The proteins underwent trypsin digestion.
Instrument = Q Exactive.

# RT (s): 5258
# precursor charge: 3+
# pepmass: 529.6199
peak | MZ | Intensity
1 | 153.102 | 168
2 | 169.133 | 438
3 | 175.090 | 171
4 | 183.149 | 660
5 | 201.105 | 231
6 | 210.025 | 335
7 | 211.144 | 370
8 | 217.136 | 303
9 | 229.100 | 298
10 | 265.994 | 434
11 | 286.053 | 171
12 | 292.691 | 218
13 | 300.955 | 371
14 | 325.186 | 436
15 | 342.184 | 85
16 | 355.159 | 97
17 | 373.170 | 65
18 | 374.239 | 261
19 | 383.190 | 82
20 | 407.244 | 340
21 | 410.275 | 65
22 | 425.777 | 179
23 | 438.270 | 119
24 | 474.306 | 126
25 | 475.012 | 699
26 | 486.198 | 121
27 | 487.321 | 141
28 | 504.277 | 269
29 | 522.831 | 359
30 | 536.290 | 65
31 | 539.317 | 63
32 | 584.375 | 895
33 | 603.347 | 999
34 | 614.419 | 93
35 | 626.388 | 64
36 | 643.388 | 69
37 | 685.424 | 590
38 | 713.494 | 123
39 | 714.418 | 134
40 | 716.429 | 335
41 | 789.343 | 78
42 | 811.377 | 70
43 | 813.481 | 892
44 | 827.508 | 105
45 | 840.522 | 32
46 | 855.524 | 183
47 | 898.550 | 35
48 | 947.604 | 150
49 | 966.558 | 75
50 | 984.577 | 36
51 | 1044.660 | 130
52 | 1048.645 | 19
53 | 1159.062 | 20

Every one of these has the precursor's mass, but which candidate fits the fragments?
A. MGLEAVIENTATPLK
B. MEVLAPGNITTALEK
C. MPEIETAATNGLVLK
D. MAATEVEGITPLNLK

Option: D; peptide: MAATEVEGITPLNLK. b and y ions matched in the spectrum: 0 for A, 0 for B, 1 for C and 8 for D.

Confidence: 0.99
Peak assignments:
| m/z | ion |
|---|---|
| 175.090 | a2 |
| 292.691 | y5(2+) |
| 325.186 | PLN internal |
| 373.170 | AATE internal |
| 374.239 | y3 |
| 438.270 | PLNL internal |
| 486.198 | b5-H2O |
| 487.321 | y4 |
| 584.375 | y5 |
| 685.424 | y6 |
| 789.343 | b8 |
| 855.524 | y8 |
| 966.558 | y9-H2O |
| 984.577 | y9 |